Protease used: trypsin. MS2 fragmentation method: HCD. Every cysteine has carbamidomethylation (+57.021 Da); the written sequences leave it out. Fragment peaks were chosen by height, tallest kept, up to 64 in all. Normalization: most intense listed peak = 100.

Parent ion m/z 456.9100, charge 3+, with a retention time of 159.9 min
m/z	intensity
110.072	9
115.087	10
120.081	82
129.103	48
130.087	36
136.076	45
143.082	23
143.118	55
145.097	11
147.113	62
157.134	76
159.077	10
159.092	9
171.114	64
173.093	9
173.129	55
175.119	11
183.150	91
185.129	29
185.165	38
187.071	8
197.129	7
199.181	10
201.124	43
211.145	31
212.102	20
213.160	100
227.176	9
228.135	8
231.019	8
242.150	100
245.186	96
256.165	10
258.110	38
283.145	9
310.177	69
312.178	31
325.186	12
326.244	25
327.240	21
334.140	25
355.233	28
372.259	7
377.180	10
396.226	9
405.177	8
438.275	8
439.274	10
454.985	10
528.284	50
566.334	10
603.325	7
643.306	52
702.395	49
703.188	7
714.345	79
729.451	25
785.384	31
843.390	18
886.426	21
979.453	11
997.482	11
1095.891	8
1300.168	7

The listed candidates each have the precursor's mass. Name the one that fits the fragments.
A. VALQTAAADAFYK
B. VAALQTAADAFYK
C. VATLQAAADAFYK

B.

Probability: 99%
Peak assignments: int. AA-CO at 115.087 | F immonium at 120.081 | y1-H2O at 129.103 | y1-NH3 at 130.087 | Y immonium at 136.076 | int. AA at 143.082 | a2 at 143.118 | int. TA-CO at 145.097 | y1 at 147.113 | int. AL-CO at 157.134 | int. AD-CO at 159.077 | b2 at 171.114 | int. TA at 173.093 | int. AL at 185.129 | int. AD at 187.071 | b3 at 242.150 | int. AAL at 256.165 | int. AAD at 258.110 | y2 at 310.177 | a4 at 327.240 | int. DAF at 334.140 | b4 at 355.233 | int. ADAF at 405.177 | y4 at 528.284 | b6-H2O at 566.334 | y5 at 643.306 | y6 at 714.345 | y7 at 785.384 | y8 at 886.426